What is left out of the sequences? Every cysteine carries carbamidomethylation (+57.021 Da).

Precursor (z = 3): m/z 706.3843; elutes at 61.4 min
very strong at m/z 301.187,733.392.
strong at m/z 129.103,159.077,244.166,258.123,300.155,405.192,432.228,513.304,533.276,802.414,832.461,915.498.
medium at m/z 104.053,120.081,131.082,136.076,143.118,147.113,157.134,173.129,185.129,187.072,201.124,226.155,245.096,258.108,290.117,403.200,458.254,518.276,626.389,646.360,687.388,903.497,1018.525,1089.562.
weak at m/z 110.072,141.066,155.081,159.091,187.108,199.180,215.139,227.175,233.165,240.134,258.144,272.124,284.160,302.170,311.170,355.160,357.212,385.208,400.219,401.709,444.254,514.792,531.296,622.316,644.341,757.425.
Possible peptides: {"SAMLKGVDILADAVSITMGPK": 0.99}
Elemental formula: C92H161N23O29S2
Monoisotopic mass: 2116.1272 Da
Precursor mass error: +1.8 ppm
Bond coverage: 18 of 20
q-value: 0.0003
Neutral mass: 2116.131 Da
Stretches of unproven order: S1-A2, G6-V7
Annotated peaks: 147.113 [y1] | 244.166 [y2] | 301.187 [y3] | 432.228 [y4] | 533.276 [y5] | 646.360 [y6] | 733.392 [y7] | 832.461 [y8] | 903.497 [y9] | 1018.525 [y10] | 1089.562 [y11] | 159.077 [b2] | 290.117 [b3] | 403.200 [b4] | 531.296 [b5] | 687.388 [b7] | 802.414 [b8] | 401.709 [b8++] | 915.498 [b9] | 458.254 [b9++] | 514.792 [b10++] | 129.103 [y1-H2O] | 226.155 [y2-H2O] | 284.160 [y3-NH3] | 141.066 [b2-H2O] | 131.082 [a2] | 155.081 [int(GP)] | 157.134 [int(LA-CO)] | 173.129 [int(SI-CO)] | 185.129 [int(LA)] | 187.072 [int(AD)] | 187.108 [int(VS)] | 199.180 [int(IL-CO)] | 201.124 [int(SI)] | 215.139 [int(IT)] | 227.175 [int(IL)] | 240.134 [int(AVS-H2O)] | 258.108 [int(ADA)] | 258.144 [int(AVS)] | 272.124 [int(GVD)] | 300.155 [int(LAD)] | 302.170 [int(SIT)] | 385.208 [int(GVDI)] | 400.219 [int(KGVD)] | 104.053 [immonium M]

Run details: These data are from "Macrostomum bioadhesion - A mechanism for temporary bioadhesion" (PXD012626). Organism of origin: Macrostomum lignano. Sample conditions: strain: DV1. The digest was prepared with trypsin. Instrument: Q Exactive (fragmentation by HCD).